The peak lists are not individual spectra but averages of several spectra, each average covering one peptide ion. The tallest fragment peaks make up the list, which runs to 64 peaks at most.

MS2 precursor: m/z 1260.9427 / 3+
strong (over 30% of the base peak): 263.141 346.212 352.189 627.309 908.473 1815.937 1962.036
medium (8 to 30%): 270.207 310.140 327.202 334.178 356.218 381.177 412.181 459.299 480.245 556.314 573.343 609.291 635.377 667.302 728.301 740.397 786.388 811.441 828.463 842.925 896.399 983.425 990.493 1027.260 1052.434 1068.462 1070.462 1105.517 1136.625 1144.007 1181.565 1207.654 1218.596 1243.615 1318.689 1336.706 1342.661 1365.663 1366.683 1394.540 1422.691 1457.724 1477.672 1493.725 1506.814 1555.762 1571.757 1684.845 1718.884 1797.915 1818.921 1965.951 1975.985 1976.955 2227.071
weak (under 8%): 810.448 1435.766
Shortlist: {"VFVINPGTPNAEC(cam)GVSYC(cam)PPDAVEATDTALKFDLL": "90%"}
Mods: carbamidomethylation on C13 and carbamidomethylation on C18 | Formula: C168H258N40O55S2 | Monoisotopic mass: 3779.8063 Da | Explained intensity: 39% | From protein: Fe/S biogenesis protein NfuA (nfuA, P63020) | Protein positions: 27-61 | Protein's organism: Escherichia coli
Fragment ions: int. PPD (310.14), int. VIN (327.20), b3+ (346.21), int. PPDA (381.18), int. PNAE (412.18), b4+ (459.30), int. PPDAV (480.25), b5-NH3+ (556.31), b5+ (573.34), int. PPDAVE (609.29), y5+ (635.38), b8-H2O+ (810.45), b8+ (828.46), y17++ (908.47), y10+ (1136.63), y11+ (1207.65), y12-H2O+ (1318.69), y12+ (1336.71), y13+ (1435.77), y14+ (1506.81), b15+ (1555.76), y16+ (1718.88), y17-H2O+ (1797.92), y17+ (1815.94), y18+ (1975.99)

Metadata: Source organism: Escherichia coli. Which fragmentation method? HCD.